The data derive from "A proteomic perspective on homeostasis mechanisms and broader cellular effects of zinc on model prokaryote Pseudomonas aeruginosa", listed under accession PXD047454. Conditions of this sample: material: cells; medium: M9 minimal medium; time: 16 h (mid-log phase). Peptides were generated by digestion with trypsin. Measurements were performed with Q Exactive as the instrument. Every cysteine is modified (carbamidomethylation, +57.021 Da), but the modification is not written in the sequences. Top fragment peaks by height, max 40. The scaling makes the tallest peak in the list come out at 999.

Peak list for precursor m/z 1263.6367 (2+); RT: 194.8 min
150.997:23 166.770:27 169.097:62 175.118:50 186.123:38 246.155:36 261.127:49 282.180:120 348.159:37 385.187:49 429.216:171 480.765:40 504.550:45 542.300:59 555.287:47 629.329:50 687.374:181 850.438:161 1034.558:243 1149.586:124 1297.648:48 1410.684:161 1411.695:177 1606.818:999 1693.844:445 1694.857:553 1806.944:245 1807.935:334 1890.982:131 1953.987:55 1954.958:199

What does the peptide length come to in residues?
It has 23 residues.

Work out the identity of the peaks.
175.118	y1
246.155	y2
687.374	y6
850.438	y7
1034.558	y9
1149.586	y10
1410.684	y12
1606.818	y14
1693.844	y15
1806.944	y16
555.287	b6-18
169.097	PA internal
261.127	LM[+15.9949] internal
282.180	PAL internal
348.159	M[+15.9949]LS internal
429.216	PALM[+15.9949] internal
542.300	PALM[+15.9949]L internal
629.329	PALM[+15.9949]LS internal
1411.695	y12+i
1694.857	y15+i
1807.935	y16+i

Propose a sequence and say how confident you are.
GSFPALM[+15.9949]LSPVNFDALYAQEIAR
Certainty: 99%
Lower-ranked matches: nothing close

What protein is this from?
Protein-export protein SecB (secB, Q9HU56), residues 128 to 150.

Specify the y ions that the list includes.
y1, y2, y6, y7, y9, y10, y12, y14, y15 and y16.

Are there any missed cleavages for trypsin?
Count: 0.